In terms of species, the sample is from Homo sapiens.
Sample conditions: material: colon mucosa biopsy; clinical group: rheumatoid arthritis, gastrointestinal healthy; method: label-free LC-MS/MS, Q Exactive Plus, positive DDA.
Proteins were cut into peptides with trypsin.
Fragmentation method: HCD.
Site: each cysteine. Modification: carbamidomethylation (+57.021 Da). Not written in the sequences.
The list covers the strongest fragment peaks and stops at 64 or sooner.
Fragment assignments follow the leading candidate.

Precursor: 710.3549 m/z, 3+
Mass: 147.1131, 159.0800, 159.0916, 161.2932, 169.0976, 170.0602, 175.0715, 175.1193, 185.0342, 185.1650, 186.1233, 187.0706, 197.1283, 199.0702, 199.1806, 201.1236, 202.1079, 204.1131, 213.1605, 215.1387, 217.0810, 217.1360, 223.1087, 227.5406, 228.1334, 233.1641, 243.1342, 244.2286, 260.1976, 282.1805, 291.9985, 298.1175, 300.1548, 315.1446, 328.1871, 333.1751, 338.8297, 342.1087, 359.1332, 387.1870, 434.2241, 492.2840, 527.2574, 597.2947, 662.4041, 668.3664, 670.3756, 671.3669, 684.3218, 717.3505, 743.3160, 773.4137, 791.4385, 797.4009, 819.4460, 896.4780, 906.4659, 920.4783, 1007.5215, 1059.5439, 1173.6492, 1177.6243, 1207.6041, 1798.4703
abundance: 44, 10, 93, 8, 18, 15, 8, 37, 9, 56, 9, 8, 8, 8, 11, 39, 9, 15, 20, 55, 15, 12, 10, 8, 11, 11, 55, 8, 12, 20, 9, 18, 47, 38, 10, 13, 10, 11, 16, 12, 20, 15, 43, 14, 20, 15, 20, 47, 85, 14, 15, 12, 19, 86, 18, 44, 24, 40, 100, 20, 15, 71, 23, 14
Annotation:
y1: 147.1131
y3: 333.1751
y4: 434.2241
y5: 597.2947
y6: 684.3218
y7: 797.4009
y8: 896.4780
y9: 1059.5439
b2: 315.1446
b2-NH3: 298.1175
PAI internal: 282.1805
ATVD internal: 387.1870
imm W: 159.0916
Sequence: WQPAIATVDSYVISYTGEK isolated at M+1 (90%)
Monoisotopic mass: 2127.0524 Da
Matched intensity: 31%
Protein: Tenascin (TNC, P24821)
Observed mass: 2128.043 Da (M+1 peak)
Order taken from the database: W1-Q2, P3-S10, G17-E18